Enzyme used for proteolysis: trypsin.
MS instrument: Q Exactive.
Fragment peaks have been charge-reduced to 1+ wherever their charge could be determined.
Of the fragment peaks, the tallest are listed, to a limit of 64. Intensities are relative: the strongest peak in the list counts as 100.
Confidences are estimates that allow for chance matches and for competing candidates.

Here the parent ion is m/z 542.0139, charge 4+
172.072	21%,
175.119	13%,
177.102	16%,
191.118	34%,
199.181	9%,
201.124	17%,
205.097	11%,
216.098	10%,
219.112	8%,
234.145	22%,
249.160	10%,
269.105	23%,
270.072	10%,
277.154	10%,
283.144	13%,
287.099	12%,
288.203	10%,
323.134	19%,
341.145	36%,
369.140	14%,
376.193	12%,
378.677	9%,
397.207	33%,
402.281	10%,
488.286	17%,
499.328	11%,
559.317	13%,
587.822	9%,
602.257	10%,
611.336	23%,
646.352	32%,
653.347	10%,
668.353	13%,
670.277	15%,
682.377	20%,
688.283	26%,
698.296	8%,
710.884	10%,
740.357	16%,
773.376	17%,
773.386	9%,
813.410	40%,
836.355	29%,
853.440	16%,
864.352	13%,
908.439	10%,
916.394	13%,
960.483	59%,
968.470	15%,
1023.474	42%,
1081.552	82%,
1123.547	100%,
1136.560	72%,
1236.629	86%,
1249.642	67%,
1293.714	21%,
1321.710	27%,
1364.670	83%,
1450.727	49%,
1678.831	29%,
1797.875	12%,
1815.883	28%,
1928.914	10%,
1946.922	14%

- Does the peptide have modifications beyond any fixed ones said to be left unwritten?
  No, none to report.

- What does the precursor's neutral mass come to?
  Neutral mass = 4 × (m/z − 1.00728) = 2164.026 Da.

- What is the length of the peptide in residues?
  Number of residues: 18.

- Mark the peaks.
  234.145 is y(2) +SK | 397.207 is y(3) +Y | 1023.474 is y(8) | 1136.560 is y(9) +L | 1249.642 is y(10) +L | 1364.670 is y(11) +D | 1678.831 is y(14) +SNI | 1815.883 is y(15) +H | 908.439 is y(15)(2+) | 1946.922 is y(16) +M | 219.112 is b(2) +AF | 688.283 is b(6) | 916.394 is b(8) +ID | 1797.875 is y(15)-H2O | 1928.914 is y(16)-H2O | 670.277 is b(6)-H2O | 191.118 is a(2)

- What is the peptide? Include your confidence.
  {"AFMHSNIDLLERPEDYSK": "almost certain, 99%"}

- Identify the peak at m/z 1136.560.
  mz=1136.560; ion=y(9); description=the last 9 residues (LERPEDYSK), charge 1+

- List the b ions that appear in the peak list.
  b2, b6 and b8.